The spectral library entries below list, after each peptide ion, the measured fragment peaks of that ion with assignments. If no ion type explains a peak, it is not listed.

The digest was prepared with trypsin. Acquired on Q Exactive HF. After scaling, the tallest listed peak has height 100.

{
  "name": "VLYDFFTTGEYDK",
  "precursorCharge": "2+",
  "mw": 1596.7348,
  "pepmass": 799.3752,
  "mz": [120.081,129.102,130.087,136.075,147.113,159.077,185.165,187.072,213.159,251.103,262.140,263.100,279.096,288.118,392.182,425.202,426.166,554.241,611.267,712.315,713.307,813.359,814.351,943.412,960.426,961.417,1107.492,1205.509,1222.516,1385.589],
  "height": [53.27,19.10,6.57,81.74,14.88,3.64,100.00,6.22,52.49,5.84,12.32,3.83,20.65,5.43,11.63,20.35,12.92,6.15,26.56,25.34,4.60,36.52,5.72,4.12,27.12,6.44,24.23,3.85,21.70,17.63],
  "ion": ["imm F","y1-H2O","y1-NH3","imm Y","y1","internal-TG","a2","internal-GE","b2","internal-YD-CO","y2","internal-DF","internal-YD","internal-TGE","internal-LYD","y3","internal-YDF","y4","y5","y6","y6 isotope","y7","y7 isotope","y8-NH3","y8","y8 isotope","y9","y10-NH3","y10","y11"]
}
Match probability: 0.99

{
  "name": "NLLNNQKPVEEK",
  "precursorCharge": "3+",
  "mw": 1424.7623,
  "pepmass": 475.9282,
  "mz": [101.071,102.055,129.102,130.086,147.113,169.134,197.128,200.139,211.108,228.133,229.092,243.108,258.144,276.155,301.162,326.171,357.151,387.186,405.199,455.210,486.262,504.266,534.771,543.283,583.309,591.309,599.823,601.318,729.414,971.519],
  "height": [12.05,10.15,78.03,29.57,51.22,11.22,12.38,100.00,9.79,32.03,6.08,7.90,32.06,26.98,9.23,14.00,6.98,18.93,11.89,10.10,11.33,12.06,12.62,22.67,9.15,6.27,16.41,78.66,15.91,6.48],
  "ion": ["imm Q","imm E","y1-H2O","y1-NH3","y1","internal-PV-CO","internal-PV","a2","b2-NH3","b2","internal-NN","internal-NQ","y2-H2O","y2","y5++","internal-PVE","internal-NNQ","y3-H2O","y3","internal-PVEE","y8++","y4","y9-NH3++","y9++","y5-H2O","y10-NH3++","y10++","y5","y6","y8"]
}
Match probability: 0.99